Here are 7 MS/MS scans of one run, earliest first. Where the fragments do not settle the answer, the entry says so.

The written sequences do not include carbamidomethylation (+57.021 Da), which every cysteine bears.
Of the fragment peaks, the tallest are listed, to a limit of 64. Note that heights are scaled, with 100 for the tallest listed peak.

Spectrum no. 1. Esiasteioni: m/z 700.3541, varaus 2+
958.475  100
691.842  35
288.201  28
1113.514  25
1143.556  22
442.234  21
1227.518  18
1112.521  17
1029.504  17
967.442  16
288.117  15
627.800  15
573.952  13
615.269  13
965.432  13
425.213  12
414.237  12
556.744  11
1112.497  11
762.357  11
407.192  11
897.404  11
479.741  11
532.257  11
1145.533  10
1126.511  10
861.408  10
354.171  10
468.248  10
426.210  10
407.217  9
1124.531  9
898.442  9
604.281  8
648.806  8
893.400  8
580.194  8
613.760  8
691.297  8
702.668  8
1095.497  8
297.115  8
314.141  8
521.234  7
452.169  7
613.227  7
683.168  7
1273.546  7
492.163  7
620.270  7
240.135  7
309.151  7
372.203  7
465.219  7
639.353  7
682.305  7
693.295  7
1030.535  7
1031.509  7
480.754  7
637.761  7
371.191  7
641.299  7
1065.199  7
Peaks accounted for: 288.201: y2 +LR; 762.357: y6; 958.475: y8 +PV; 479.741: y8^2; 1029.504: y9 +A; 1143.556: y10 +N; 442.234: b4; 1112.521: b10; 627.800: y11-NH3^2; 240.135: b2-NH3; 354.171: b3-NH3; 425.213: b4-NH3; 426.210: b8-NH3^2; 691.842: precursor-NH3^2; 314.141: int. QNA
Interpretation: KQNAPVTEEDLR
Confidence in the match: 90%
Chemical formula: C58H98N18O22 | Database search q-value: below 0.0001 | Order not fixed by the main ion series: K1-Q2, P5-V6, T7-D10, L11-R12

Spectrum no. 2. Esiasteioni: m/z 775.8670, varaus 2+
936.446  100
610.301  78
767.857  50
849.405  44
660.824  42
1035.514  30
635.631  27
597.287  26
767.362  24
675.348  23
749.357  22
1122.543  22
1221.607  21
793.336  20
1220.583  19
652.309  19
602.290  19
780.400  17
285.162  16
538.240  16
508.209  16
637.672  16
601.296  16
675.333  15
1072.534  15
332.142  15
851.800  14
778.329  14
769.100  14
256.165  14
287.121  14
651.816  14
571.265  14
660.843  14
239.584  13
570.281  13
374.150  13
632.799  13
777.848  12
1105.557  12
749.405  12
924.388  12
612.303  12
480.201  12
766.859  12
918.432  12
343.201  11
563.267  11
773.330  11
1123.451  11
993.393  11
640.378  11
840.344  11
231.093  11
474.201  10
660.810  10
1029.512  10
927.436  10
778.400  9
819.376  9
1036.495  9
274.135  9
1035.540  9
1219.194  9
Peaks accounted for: 675.348: y5; 849.405: y7 +SS; 936.446: y8 +S; 1035.514: y9 +V; 1122.543: y10 +S; 610.301: y11^2 +P; 660.824: y12^2 +T; 231.093: b2 +TE; 332.142: b3 +T; 918.432: y8-H2O; 601.296: y11-H2O^2; 651.816: y12-H2O^2; 652.309: y12-NH3^2; 597.287: b6-H2O; 766.859: precursor-H2O^2; 767.362: precursor-NH3^2; 274.135: int. SVS
Interpretation: TETPSVSSSLYSHR
Confidence in the match: 99%
Chemical formula: C65H103N19O25 | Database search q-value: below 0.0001 | Order not fixed by the main ion series: T1-E2, L10-R14

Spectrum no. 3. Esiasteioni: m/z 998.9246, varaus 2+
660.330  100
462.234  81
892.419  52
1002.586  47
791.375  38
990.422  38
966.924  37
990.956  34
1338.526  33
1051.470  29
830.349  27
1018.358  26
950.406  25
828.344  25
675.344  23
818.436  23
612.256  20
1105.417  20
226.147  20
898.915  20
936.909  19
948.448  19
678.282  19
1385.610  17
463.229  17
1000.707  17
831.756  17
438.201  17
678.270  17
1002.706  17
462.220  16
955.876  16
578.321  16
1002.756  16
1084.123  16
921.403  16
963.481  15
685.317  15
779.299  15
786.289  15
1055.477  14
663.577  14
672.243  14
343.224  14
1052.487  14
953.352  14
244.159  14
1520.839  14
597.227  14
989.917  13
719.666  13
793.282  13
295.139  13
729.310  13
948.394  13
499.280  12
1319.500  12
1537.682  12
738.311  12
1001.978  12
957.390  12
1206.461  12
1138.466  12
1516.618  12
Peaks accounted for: 462.234: y4; 660.330: y6 +PT; 791.375: y7 +M; 892.419: y8 +T; 1055.477: y9 +Y; 1385.610: y12 +TDN; 612.256: b5; 828.344: b7 +TD; 1105.417: b9 +NY; 1206.461: b10 +T; 499.280: y5-CH4SO; 438.201: y8-NH3^2; 830.349: y14-H2O^2; 1319.500: b11-H2O; 966.924: precursor-CH4SO^2; 989.917: precursor-H2O^2; 990.422: precursor-NH3^2
Interpretation: VGYYETDNYTMPTPAM(+15.99)K
Confidence in the match: 90%
Chemical formula: C88H129N19O30S2 | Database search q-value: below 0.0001 | Order not fixed by the main ion series: V1-E5, T6-D7, P12-T13, P14-K17

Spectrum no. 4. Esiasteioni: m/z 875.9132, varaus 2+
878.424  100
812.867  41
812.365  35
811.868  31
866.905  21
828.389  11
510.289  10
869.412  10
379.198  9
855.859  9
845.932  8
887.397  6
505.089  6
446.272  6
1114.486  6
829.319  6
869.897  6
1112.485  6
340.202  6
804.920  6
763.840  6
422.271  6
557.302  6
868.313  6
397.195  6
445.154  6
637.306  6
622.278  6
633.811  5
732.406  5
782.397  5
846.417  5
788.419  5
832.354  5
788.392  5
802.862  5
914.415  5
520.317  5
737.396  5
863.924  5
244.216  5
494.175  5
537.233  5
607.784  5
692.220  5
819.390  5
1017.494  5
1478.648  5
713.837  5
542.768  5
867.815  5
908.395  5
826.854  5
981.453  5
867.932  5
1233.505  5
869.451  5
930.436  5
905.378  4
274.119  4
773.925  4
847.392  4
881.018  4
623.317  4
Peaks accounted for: 510.289: y4; 811.868: y13^2; 422.271: b4; 737.396: b6 +WE; 981.453: b8 +ED; 1112.485: b9 +M; 802.862: b13^2; 379.198: y3-H2O; 866.905: precursor-H2O^2; 812.365: y13^2+i; 812.867: y13^2+2i
Interpretation: KPPVWEEDMELYSK
Confidence in the match: 90%
Chemical formula: C80H119N17O25S | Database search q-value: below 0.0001 | Order not fixed by the main ion series: P2-V4, W5-E6, E7-D8, L11-S13

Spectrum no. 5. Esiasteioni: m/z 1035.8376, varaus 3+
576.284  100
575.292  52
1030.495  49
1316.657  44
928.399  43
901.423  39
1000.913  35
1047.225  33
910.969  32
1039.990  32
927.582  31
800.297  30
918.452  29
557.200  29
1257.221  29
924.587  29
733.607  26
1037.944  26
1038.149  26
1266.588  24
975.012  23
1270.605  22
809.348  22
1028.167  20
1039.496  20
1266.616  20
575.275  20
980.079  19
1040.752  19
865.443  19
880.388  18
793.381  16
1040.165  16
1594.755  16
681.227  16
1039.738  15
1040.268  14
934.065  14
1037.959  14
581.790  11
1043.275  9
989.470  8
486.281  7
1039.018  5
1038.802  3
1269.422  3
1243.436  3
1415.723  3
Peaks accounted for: 918.452: y15^2; 975.012: y16^2 +I; 1039.018: y17^2 +Q; 575.292: b5; 1270.605: b11; 1039.496: b18^2; 1039.990: b18^2+i
Interpretation: (-17.03)-QLHNVPENNQIPQHCDVAQVQNWLLK
Confidence in the match: 60%

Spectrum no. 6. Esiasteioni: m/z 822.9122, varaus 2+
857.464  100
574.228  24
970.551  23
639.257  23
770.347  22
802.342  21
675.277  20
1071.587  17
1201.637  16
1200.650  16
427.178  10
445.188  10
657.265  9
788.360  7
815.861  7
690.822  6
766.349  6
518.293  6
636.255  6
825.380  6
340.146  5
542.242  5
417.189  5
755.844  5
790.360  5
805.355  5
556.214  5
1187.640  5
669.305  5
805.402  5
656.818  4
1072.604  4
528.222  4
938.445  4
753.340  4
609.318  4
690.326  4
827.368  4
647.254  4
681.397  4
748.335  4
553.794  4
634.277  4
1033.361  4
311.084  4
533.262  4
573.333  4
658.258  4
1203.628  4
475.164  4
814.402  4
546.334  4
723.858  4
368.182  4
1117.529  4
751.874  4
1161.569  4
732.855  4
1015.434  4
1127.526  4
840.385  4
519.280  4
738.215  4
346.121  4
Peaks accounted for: 518.293: y4; 857.464: y7 +PEI; 970.551: y8 +I; 1071.587: y9 +T; 1200.650: y10 +E; 346.121: b3 +ETD; 445.188: b4 +V; 574.228: b5 +E; 675.277: b6 +T; 788.360: b7 +I; 1127.526: b10 +PEI; 427.178: b4-H2O; 556.214: b5-H2O; 657.265: b6-H2O; 770.347: b7-H2O; 814.402: precursor-NH3^2
Interpretation: ETDVETIPEILETR
Confidence in the match: 90%
Chemical formula: C70H117N17O28 | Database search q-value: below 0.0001 | Order not fixed by the main ion series: E1-D3, P8-I10, L11-R14

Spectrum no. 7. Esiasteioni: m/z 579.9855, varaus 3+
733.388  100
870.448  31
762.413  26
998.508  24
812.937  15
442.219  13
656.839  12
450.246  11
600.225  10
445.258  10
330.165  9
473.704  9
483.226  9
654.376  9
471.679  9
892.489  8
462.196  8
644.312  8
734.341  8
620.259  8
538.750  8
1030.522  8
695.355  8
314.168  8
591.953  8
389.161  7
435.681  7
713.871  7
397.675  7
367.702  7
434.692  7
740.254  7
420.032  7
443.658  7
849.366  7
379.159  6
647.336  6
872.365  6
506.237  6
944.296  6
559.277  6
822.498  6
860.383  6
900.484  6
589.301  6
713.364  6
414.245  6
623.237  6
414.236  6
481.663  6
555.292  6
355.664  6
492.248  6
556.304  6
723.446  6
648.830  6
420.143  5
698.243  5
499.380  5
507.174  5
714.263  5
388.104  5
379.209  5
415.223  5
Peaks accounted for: 733.388: y6; 870.448: y7 +H; 998.508: y8 +Q; 556.304: y9^2 +L; 762.413: y13^2; 812.937: y14^2 +T; 647.336: y11-H2O^2; 314.168: int. LEA
Interpretation: ITVLEALQHPFQVSR
Confidence in the match: 90%
Chemical formula: C79H128N22O22 | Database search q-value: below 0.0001 | Order not fixed by the main ion series: V3-A6, P10-R15

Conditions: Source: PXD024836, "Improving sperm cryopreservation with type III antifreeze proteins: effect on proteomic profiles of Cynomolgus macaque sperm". Sample conditions: organism: Macaca fascicularis; material: sperm. Digested with trypsin. Acquisition instrument: timsTOF Pro.